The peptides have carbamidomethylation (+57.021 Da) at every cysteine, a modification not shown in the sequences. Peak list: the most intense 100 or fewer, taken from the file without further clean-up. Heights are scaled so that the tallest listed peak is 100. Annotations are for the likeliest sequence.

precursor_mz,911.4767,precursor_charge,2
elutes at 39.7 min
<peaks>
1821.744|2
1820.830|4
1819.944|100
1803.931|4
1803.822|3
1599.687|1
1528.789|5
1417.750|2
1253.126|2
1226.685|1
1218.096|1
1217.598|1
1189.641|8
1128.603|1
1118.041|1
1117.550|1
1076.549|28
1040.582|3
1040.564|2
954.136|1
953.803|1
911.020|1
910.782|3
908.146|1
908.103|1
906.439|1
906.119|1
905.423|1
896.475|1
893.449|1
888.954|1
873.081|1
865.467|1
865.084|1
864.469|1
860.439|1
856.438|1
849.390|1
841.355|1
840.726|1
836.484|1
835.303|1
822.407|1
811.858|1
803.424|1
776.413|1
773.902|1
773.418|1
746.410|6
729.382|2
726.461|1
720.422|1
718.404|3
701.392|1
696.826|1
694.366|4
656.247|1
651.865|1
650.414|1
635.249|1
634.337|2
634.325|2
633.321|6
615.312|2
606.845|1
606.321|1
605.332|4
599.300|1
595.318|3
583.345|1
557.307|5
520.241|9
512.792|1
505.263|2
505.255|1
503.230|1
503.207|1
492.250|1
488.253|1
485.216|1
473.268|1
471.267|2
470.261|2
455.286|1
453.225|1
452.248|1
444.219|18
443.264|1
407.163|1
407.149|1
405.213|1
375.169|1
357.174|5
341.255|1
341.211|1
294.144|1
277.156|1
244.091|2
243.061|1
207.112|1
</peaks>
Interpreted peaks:
mz,ion
444.22,y_4
557.31,y_5 +L
694.37,y_6 +H
864.47,y_8 +VA
1076.55,y_10 +PD
1189.64,y_11 +L
595.32,y_11^2
651.87,y_12^2 +I
1417.75,y_13 +D
773.42,y_14^2 +Q
277.16,b_2 +LY
405.21,b_3 +Q
520.24,b_4 +D
633.32,b_5 +I
746.41,b_6 +L
1128.60,b_10
1528.79,y_14-17
503.21,b_4-17
615.31,b_5-18
729.38,b_6-17
605.33,a_5
470.26,QDIL internal
634.33,b_5 M+1
Best hit: LYQDILPDVAHLPGDR
Confidence: 50%
Next best: LYQDLLPDVAHLPGDR - 50%
The sequence fits with Ile and with Leu.

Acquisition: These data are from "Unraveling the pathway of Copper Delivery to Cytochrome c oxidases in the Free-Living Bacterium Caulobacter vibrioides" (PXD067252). Material from Caulobacter vibrioides NA1000 was analysed. Sample details: strain: NA1000; material: whole cells. The peptides come from proteins digested with trypsin. Instrument | timsTOF Pro.